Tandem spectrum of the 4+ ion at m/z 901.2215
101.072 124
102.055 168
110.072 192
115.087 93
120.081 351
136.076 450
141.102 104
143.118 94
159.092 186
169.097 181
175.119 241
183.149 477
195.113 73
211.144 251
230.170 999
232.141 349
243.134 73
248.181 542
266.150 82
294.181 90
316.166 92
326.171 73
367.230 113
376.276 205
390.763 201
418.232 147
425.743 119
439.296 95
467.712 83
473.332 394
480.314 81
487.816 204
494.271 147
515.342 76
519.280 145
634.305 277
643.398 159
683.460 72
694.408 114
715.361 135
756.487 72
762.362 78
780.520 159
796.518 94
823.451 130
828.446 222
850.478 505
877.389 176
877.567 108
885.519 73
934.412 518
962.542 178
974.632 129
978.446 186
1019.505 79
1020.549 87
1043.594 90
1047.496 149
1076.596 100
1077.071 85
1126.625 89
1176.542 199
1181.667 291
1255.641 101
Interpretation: [TMT6plex]-GMTDQDGLEPIIDK[TMT6plex]PLDDYLPLEM[Oxidation]VGPR
Probability: 90%
Modified residues: a TMT 6/10/11-plex tag on the N-terminus, a TMT 6/10/11-plex tag on K14 and oxidation on M24 | Monoisotopic mass: 3600.8461 Da | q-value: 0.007 | Protein: Inter-alpha-trypsin inhibitor heavy chain H1 (ITIH1, Q0VCM5) | Location: 608-635 | Taxon: Bos taurus
Peak annotations: 230.170: tag ion; 934.412: b(7); 850.478: y(8)-64; 136.076: immonium Y; 634.305: b(4); 175.119: y(1); 1176.542: b(9); 877.389: b(6); 102.055: immonium E; 1047.496: b(8); 418.232: b(2); 519.280: b(3); 101.072: immonium Q; 1126.625: y(10)-64; 1019.505: a(8); 762.362: b(5)
Likely co-fragmented peptide: [TMT6plex]-WSPDLPVC[Carbamidomethyl]APITC[Carbamidomethyl]PPPPIPK[TMT6plex] (3+), giving 376.276: y(1); 683.460: y(4); 715.361: b(4); 780.520: y(5); 828.446: b(5); 877.567: y(6)

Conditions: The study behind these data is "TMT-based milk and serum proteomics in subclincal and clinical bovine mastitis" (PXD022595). Sample source (organism): Bos taurus. Naturally occurring bovine mastitis was studied by quantifying milk and serum proteome changes in healthy cows, cows with subclinical mastitis and cows with clinical mastitis. Samples from individual cows were TMT sixplex labelled together with a pooled internal standard and analysed by shotgun LC-MS/MS; these runs are the serum sets. Conditions of this sample: material: serum. Peptides were generated by digestion with trypsin. Instrument for these spectra: Q Exactive.